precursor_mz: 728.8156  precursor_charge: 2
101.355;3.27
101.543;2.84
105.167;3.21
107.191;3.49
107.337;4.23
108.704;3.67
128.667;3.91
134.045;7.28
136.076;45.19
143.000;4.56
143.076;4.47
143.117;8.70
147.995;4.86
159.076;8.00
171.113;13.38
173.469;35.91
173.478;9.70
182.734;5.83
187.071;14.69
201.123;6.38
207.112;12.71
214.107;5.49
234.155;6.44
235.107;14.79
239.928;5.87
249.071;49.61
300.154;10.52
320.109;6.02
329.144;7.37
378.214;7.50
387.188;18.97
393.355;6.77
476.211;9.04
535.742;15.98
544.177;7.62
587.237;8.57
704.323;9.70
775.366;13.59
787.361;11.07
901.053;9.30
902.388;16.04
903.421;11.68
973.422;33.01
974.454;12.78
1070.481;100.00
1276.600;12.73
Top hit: AVEFQEAQAYADD
Match confidence: near certain
Molecular formula: C63H89N15O25 | Precursor error: +0.9 ppm | Backbone bonds with an ion: 9 of 12 | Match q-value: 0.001 | Source protein: Ras-related protein Rab-5C (RAB5C, P51148) | Protein positions: 143-155 | Protein's organism: Homo sapiens
Identified fragments:
134.05 → y1
136.08 → immonium Y
143.12 → a2
171.11 → b2
249.07 → y2
300.15 → b3
320.11 → y3
329.14 → internal QEA
476.21 → internal FQEA
704.32 → b6
775.37 → b7
903.42 → b8
974.45 → b9

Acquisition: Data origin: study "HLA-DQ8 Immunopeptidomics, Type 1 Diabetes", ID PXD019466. Sample from Homo sapiens. The sample: material: B lymphoblastoid cells (EBV-transformed), HLA-DQ8 immunopurified peptides; extract: anti-HLA-DQ immunoaffinity, acid elution. The peptides were not produced by a protease digestion step. Instrument for these spectra: Orbitrap Fusion.